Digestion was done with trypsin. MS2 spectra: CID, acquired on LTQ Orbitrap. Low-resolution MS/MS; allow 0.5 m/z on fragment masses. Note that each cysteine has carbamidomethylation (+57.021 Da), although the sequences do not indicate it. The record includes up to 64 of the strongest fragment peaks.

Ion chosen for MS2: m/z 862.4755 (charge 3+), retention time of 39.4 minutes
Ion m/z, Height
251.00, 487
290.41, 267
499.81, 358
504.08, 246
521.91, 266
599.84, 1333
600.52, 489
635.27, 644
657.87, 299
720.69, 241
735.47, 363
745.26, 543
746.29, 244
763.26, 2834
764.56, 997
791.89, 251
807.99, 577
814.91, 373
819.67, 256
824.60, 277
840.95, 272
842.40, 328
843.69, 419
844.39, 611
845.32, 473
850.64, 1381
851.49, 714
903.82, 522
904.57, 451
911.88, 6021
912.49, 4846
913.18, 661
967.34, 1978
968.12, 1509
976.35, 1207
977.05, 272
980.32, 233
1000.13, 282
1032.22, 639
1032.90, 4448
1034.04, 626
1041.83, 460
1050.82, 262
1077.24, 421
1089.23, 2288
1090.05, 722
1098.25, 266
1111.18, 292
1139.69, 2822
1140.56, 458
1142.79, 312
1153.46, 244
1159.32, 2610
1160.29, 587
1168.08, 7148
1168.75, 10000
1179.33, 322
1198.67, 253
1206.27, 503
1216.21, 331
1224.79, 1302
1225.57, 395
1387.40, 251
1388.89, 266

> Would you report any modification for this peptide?
No, none.

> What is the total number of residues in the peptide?
Peptide length = 23 residues.

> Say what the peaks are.
499.81 [y8²⁺]; 1198.67 [y10 +AE]; 599.84 [y10²⁺]; 814.91 [y14²⁺]; 911.88 [y16²⁺ +PP]; 976.35 [y17²⁺ +Q]; 1032.90 [y18²⁺ +L]; 1089.23 [y19²⁺ +L]; 1139.69 [y20²⁺ +T]; 1168.08 [y21²⁺ +G]; 1224.79 [y22²⁺ +L]; 635.27 [b6]; 763.26 [b7 +Q]; 1206.27 [b22²⁺]; 1159.32 [y21-H2O²⁺]; 967.34 [y17-H2O²⁺ or y17-NH3²⁺]

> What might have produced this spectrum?
HLGTLLQPPSVEDAENFPPLVRR (prob. 99%)

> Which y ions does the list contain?
y8, y10, y14, y16, y17, y18, y19, y20, y21 and y22.

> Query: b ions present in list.
b6, b7 and b22.

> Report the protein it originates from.
Uncharacterized protein (C8U37_10199, A0A2T5IR23), residues 310 to 332.